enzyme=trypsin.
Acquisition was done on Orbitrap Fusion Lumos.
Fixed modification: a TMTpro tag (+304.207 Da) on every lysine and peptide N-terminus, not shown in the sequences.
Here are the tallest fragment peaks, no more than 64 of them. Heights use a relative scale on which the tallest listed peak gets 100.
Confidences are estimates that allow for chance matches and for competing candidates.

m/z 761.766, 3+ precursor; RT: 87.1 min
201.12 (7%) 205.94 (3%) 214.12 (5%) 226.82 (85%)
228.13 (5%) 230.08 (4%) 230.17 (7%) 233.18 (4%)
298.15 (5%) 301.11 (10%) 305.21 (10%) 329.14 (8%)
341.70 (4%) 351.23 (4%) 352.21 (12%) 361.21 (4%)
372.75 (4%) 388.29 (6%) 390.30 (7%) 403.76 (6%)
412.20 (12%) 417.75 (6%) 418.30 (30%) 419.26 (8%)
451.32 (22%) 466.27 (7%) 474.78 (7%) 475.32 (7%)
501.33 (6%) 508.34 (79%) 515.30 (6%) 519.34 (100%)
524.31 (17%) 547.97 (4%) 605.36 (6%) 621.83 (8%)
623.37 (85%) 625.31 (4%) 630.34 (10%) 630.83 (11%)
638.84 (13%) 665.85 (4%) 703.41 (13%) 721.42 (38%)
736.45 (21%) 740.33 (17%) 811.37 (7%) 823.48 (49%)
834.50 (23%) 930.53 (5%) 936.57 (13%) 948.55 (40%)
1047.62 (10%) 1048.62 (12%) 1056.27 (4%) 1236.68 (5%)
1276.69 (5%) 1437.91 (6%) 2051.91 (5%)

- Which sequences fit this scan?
  LTW[Oxidation]LNVNDALSIDGK
Match confidence: probable
Runners-up: none

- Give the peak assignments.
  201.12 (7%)[internal LS] 205.94 (3%)[n/a] 214.12 (5%)[internal NV] 226.82 (85%)[n/a]
228.13 (5%)[internal LN] 230.08 (4%)[internal ND] 230.17 (7%)[n/a] 233.18 (4%)[n/a]
298.15 (5%)[n/a] 301.11 (10%)[internal NDA] 305.21 (10%)[cleaved tag] 329.14 (8%)[internal VND]
341.70 (4%)[n/a] 351.23 (4%)[n/a] 352.21 (12%)[n/a] 361.21 (4%)[n/a]
372.75 (4%)[n/a] 388.29 (6%)[n/a] 390.30 (7%)[a1] 403.76 (6%)[n/a]
412.20 (12%)[n/a] 417.75 (6%)[n/a] 418.30 (30%)[b1] 419.26 (8%)[n/a]
451.32 (22%)[y1] 466.27 (7%)[n/a] 474.78 (7%)[n/a] 475.32 (7%)[n/a]
501.33 (6%)[b2-H2O] 508.34 (79%)[y2] 515.30 (6%)[n/a] 519.34 (100%)[b2]
524.31 (17%)[n/a] 547.97 (4%)[n/a] 605.36 (6%)[y3-H2O] 621.83 (8%)[n/a]
623.37 (85%)[y3] 625.31 (4%)[n/a] 630.34 (10%)[n/a] 630.83 (11%)[n/a]
638.84 (13%)[n/a] 665.85 (4%)[n/a] 703.41 (13%)[b3-H2O] 721.42 (38%)[b3]
736.45 (21%)[y4] 740.33 (17%)[n/a] 811.37 (7%)[n/a] 823.48 (49%)[y5]
834.50 (23%)[b4] 930.53 (5%)[b5-H2O] 936.57 (13%)[y6] 948.55 (40%)[b5]
1047.62 (10%)[b6] 1048.62 (12%)[b6 isotope] 1056.27 (4%)[n/a] 1236.68 (5%)[y9]
1276.69 (5%)[b8] 1437.91 (6%)[n/a] 2051.91 (5%)[n/a]

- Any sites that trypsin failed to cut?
  Count: 0.